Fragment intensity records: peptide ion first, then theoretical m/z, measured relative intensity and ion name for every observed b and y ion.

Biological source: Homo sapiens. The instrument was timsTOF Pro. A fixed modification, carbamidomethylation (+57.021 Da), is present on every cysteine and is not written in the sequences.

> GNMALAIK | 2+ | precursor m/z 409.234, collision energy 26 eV
m/z 260.197 (I=7417)[y2] m/z 331.234 (I=5581)[y3] m/z 374.149 (I=9834)[b4] m/z 444.318 (I=10000)[y4] m/z 515.355 (I=6416)[y5] m/z 646.396 (I=9502)[y6]

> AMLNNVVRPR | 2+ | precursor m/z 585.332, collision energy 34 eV
m/z 527.341 (I=6836)[y4] m/z 626.410 (I=9229)[y5] m/z 643.323 (I=3162)[b6] m/z 740.453 (I=4785)[y6] m/z 854.495 (I=10000)[y7] m/z 898.493 (I=8120)[b8]
m/z 967.580 (I=4272)[y8] m/z 995.545 (I=6494)[b9]

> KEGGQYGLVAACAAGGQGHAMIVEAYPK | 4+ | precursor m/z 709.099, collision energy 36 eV
m/z 244.166 (I=6748)[y2] m/z 478.266 (I=3313)[y4] m/z 500.246 (I=4126)[b5] m/z 607.309 (I=6001)[y5] m/z 608.313 (I=8623)[y11(2+)] m/z 663.310 (I=3250)[b6]
m/z 700.853 (I=9937)[y13(2+)] m/z 706.377 (I=8623)[y6] m/z 720.331 (I=10000)[b7] m/z 729.364 (I=8125)[y14(2+)] m/z 764.883 (I=9561)[y15(2+)] m/z 800.401 (I=4624)[y16(2+)]
m/z 819.461 (I=5752)[y7] m/z 833.415 (I=6626)[b8] m/z 880.416 (I=3875)[y17(2+)] m/z 932.484 (I=5625)[b9] m/z 942.445 (I=1375)[b20(2+)] m/z 950.502 (I=3875)[y8]
m/z 951.453 (I=4438)[y19(2+)] m/z 1000.988 (I=4062)[y20(2+)] m/z 1003.521 (I=6123)[b10] m/z 1021.539 (I=3438)[y9] m/z 1074.558 (I=5439)[b11] m/z 1457.721 (I=4438)[y14]

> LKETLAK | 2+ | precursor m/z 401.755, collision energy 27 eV
m/z 218.150 (I=4175)[y2] m/z 331.234 (I=6748)[y3] m/z 432.282 (I=4077)[y4] m/z 472.277 (I=5532)[b4] m/z 561.324 (I=10000)[y5] m/z 585.361 (I=5000)[b5]
m/z 689.419 (I=3835)[y6]

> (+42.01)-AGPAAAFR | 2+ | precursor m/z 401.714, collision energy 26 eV
m/z 393.224 (I=4766)[y3] m/z 464.262 (I=4851)[y4] m/z 535.299 (I=10000)[y5] m/z 632.352 (I=4851)[y6] m/z 689.373 (I=2766)[y7]

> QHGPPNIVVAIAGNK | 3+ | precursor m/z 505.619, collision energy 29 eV
m/z 389.214 (I=8447)[y4] m/z 502.298 (I=7085)[y5] m/z 517.252 (I=9126)[b5] m/z 573.336 (I=9902)[y6] m/z 631.295 (I=10000)[b6] m/z 672.404 (I=5630)[y7]
m/z 744.379 (I=4854)[b7] m/z 771.472 (I=6406)[y8] m/z 843.447 (I=6406)[b8]

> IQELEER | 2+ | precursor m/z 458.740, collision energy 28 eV
m/z 304.162 (I=1840)[y2] m/z 371.193 (I=2413)[b3] m/z 433.204 (I=3103)[y3] m/z 675.331 (I=10000)[y5] m/z 803.389 (I=3945)[y6]

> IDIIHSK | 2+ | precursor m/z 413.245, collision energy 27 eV
m/z 234.145 (I=2522)[y2] m/z 342.202 (I=2252)[b3] m/z 371.204 (I=10000)[y3] m/z 455.286 (I=2883)[b4] m/z 484.288 (I=2283)[y4] m/z 597.372 (I=5347)[y5]
m/z 712.399 (I=2493)[y6]

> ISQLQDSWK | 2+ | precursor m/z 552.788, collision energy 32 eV
m/z 329.182 (I=7466)[b3] m/z 535.251 (I=6851)[y4] m/z 663.310 (I=4453)[y5] m/z 685.352 (I=8696)[b6] m/z 776.394 (I=6162)[y6] m/z 904.452 (I=5342)[y7]
m/z 991.484 (I=10000)[y8]

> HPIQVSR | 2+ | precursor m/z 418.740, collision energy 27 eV
m/z 235.119 (I=2285)[b2] m/z 262.151 (I=2137)[y2] m/z 489.278 (I=2457)[y4] m/z 602.362 (I=1523)[y5] m/z 662.362 (I=1007)[b6] m/z 699.415 (I=10000)[y6]